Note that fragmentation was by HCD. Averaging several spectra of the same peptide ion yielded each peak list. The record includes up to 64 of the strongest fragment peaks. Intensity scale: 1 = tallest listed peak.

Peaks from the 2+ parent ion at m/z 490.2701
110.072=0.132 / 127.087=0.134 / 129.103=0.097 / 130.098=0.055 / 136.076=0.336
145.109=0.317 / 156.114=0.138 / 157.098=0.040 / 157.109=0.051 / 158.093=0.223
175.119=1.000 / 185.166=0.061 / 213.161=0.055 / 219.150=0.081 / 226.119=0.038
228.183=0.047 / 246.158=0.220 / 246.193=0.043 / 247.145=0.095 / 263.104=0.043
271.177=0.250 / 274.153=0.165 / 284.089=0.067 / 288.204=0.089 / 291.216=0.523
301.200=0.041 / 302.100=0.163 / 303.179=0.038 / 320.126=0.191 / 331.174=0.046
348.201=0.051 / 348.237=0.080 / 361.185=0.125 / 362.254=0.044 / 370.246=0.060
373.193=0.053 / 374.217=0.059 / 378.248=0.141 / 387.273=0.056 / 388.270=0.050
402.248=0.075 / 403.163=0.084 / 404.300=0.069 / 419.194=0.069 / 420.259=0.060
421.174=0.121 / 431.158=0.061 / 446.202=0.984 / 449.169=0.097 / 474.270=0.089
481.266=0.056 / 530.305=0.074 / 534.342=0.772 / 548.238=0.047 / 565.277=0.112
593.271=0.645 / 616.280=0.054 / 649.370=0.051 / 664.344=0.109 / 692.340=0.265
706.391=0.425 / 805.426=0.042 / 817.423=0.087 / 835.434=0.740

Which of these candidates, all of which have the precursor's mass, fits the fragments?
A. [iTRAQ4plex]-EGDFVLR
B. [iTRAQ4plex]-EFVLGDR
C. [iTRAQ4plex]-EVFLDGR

Selected: A, [iTRAQ4plex]-EGDFVLR.

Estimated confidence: confident, 99%
Fragment ions: 175.119 (y1); 446.202 (b3); 534.342 (y4); 593.271 (b4); 706.391 (y6); 145.109 (cleaved tag); 692.340 (b5); 271.177 (y2-NH3); 158.093 (y1-NH3); 246.158 (a1); 320.126 (int GDF); 274.153 (b1); 565.277 (a4); 664.344 (a5); 247.145 (int FV); 288.204 (y2); 219.150 (int FV-CO); 419.194 (int GDFV); 185.166 (int VL-CO); 370.246 (y3-NH3); 481.266 (prec-H2O(2+)); 387.273 (y3); 213.161 (int VL); 649.370 (y5); 157.109 (y1-H2O); 331.174 (b2); 263.104 (int DF); 805.426 (b6); 303.179 (a2)